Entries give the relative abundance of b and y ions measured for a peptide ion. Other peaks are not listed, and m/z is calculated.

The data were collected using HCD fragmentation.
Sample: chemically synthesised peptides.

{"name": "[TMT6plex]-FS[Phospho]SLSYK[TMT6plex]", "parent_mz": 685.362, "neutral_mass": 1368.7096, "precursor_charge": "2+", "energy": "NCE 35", "masses": [376.276, 377.239, 539.339, 544.237, 626.371, 631.269, 739.455, 744.353, 826.487, 831.385, 993.486], "heights": [85.0, 84.0, 52.0, 18.0, 100.0, 6.0, 30.0, 9.0, 84.0, 5.0, 4.0], "ann": ["y1", "b1", "y2", "b2", "y3", "b3", "y4", "b4", "y5", "b5", "y6"]}

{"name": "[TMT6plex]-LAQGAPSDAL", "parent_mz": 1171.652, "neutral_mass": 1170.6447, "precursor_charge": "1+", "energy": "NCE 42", "masses": [132.102, 203.139, 343.254, 414.291, 502.251, 542.350, 599.371, 670.409, 969.520], "heights": [1.0, 4.0, 100.0, 71.0, 4.0, 62.0, 59.0, 9.0, 2.0], "ann": ["y1", "y2", "b1", "b2", "y5", "b3", "b4", "b5", "b8"]}

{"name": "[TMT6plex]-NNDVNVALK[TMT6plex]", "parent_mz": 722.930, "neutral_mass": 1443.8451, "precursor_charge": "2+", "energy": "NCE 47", "masses": [344.213, 376.276, 387.258, 458.256, 489.360, 560.397, 573.283, 659.465, 672.351, 773.508, 786.394, 872.577, 885.463, 956.500], "heights": [32.0, 42.0, 1.0, 17.0, 18.0, 18.0, 100.0, 4.0, 16.0, 4.0, 38.0, 2.0, 9.0, 5.0], "ann": ["b1", "y1", "y5^2+", "b2", "y2", "y3", "b3", "y4", "b4", "y5", "b5", "y6", "b6", "b7"]}

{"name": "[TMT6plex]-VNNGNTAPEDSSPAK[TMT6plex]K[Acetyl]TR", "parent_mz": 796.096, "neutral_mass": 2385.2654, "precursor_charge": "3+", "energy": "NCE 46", "masses": [175.119, 276.167, 329.239, 443.282, 446.272, 486.314, 529.830, 557.324, 573.346, 614.346, 630.859, 728.389, 743.907, 829.437, 874.567, 900.474, 971.620, 1058.652, 1145.684, 1260.711, 1328.628, 1486.806, 1557.843], "heights": [54.0, 15.0, 93.0, 98.0, 23.0, 31.0, 9.0, 51.0, 54.0, 78.0, 6.0, 100.0, 19.0, 51.0, 8.0, 24.0, 34.0, 8.0, 37.0, 11.0, 4.0, 26.0, 4.0], "ann": ["y1", "y2", "b1", "b2", "y3", "y6^2+", "y7^2+", "b3", "y8^2+", "b4", "y9^2+", "b5", "y11^2+", "b6", "y5", "b7", "y6", "y7", "y8", "y9", "b11", "y11", "y12"]}